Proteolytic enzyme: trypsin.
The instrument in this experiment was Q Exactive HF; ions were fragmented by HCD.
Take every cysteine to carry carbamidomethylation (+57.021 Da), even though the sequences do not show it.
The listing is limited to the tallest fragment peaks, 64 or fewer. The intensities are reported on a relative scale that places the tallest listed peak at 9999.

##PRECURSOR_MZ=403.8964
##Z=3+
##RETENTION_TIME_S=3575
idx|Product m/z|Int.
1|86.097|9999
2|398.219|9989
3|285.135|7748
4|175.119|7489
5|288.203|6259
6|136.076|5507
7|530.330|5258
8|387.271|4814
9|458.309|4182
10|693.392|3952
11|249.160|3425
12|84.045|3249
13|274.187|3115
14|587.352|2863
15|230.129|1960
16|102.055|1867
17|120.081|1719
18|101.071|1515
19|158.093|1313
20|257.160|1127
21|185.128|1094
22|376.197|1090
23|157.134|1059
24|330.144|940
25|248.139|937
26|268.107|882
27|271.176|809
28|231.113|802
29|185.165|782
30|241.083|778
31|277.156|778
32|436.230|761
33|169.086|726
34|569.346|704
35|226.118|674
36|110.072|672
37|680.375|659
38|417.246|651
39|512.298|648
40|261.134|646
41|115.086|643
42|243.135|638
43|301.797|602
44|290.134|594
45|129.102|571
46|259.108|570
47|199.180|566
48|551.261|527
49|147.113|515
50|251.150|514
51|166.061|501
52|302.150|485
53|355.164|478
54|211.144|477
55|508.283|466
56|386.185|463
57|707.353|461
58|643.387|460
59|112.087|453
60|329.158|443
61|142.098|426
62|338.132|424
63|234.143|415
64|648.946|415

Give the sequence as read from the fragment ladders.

The precursor m/z of 403.8964 at charge 3+ translates to a neutral mass of 1208.667 Da.

In the y series, reading runs from the C-terminus and begins at water plus a proton (19.018):
y1 175.119: +156.101 = R
y2 274.187: +99.068 = V
y3 387.271: +113.084 = L/I
y4 458.309: +71.038 = A
y5 587.352: +129.043 = E
Delta mass, final y ion to intact peptide (MH+): 622.32 = unidentified residues

Take a proton (1.007) as the start and read the b series from the N-terminus:
b2 285.135: +284.128 = a gap, perhaps F + H
b3 398.219: +113.084 = L/I

Between the cleavages of b 398.219 and y 587.352, by the precursor mass: 225.11 = a gap, perhaps P + Q

The steps fix [284.128]L[225.11]EALVR, where a mass stands for residues that they leave open. Read L as L or I.

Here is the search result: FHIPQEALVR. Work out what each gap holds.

284.128: FH, 284.127 by calculation
225.11: PQ, 225.111 by calculation
Calculated mass 1208.667 Da; observed 1208.667 Da.

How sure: 0.99
Peak identities: 175.119 [y1], 274.187 [y2], 387.271 [y3], 458.309 [y4], 587.352 [y5], 285.135 [b2], 398.219 [b3], 248.139 [b4^2+], 158.093 [y1-NH3], 257.160 [y2-NH3], 569.346 [y5-H2O], 157.134 [AL-CO internal], 185.128 [AL internal], 211.144 [IP internal], 226.118 [PQ internal], 251.150 [HI internal], 84.045 [imm(E-H2O)], 86.097 [imm(L/I)], 101.071 [imm(Q)], 102.055 [imm(E)], 110.072 [imm(H)], 112.087 [imm(R-NH3)], 120.081 [imm(F)]